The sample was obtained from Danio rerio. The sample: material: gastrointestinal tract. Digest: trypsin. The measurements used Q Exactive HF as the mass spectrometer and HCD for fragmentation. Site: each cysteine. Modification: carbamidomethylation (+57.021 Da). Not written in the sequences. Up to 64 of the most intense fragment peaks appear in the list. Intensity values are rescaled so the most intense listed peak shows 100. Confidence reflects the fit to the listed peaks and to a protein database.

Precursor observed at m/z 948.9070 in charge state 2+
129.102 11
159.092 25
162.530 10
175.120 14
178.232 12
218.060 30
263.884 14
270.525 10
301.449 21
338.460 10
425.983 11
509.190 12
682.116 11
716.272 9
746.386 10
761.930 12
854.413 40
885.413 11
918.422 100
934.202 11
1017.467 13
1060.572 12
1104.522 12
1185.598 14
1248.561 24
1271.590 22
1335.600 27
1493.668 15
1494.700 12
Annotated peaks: y1 +R = 175.120 | y7 = 918.422 | y8 +V = 1017.467 | y9 +S = 1104.522 | y11 +GS = 1248.561 | y12 +S = 1335.600 | y14 +SA = 1493.668 | b2 +GC = 218.060 | y7-64 = 854.413 | imm W = 159.092
Likeliest peptide: GCWSASGSSVPEM(+15.99)CPIR
Probability: 0.99
PTMs: oxidation on M13
Elemental formula: C77H121N23O27S3
Precursor error: +1.6 ppm
Bond coverage: 8 of 16
Source protein: Fibrillin-1 (fbn1, A0AC58HW06)
Precursor neutral mass: 1895.799 Da